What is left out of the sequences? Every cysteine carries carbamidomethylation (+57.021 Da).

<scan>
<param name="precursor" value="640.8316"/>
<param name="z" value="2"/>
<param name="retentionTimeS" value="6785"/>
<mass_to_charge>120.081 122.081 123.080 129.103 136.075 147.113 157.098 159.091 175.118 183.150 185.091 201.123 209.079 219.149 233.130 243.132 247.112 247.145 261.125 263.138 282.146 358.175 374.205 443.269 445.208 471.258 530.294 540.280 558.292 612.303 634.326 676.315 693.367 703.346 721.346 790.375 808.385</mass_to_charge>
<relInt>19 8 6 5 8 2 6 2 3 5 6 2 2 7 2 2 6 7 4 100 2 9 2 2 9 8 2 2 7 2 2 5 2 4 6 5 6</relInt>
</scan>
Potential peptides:
* SPPYIYSPIPF 99%
Modifications: none; Elemental formula: C65H89N11O16; Calculated monoisotopic mass: 1279.6489 Da; Bond coverage: 7 of 10; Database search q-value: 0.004; Taxon: Rattus norvegicus; Precursor neutral mass: 1279.649 Da; Peptide ends: one end was not made by the enzyme
Labelled peaks:
263.138 → y2
120.081 → F immonium
445.208 → b4
358.175 → internal PPY
136.075 → Y immonium
471.258 → internal PPYI
558.292 → b5
721.346 → b6
185.091 → b2
157.098 → a2
808.385 → b7
790.375 → b7-18
261.125 → internal PY
703.346 → b6-18
282.146 → b3
233.130 → internal PY-28
634.326 → internal PPYIY
374.205 → internal PYI
530.294 → a5
540.280 → b5-18

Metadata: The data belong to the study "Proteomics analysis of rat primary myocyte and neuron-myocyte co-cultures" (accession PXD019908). Derived from Rattus norvegicus. Sample conditions: material: neonatal cardiomyocyte and sympathetic neuron co-culture cells; treatment: co-culture with sympathetic stellate neurons. Protease for the digest: trypsin. Spectra were acquired on Q Exactive.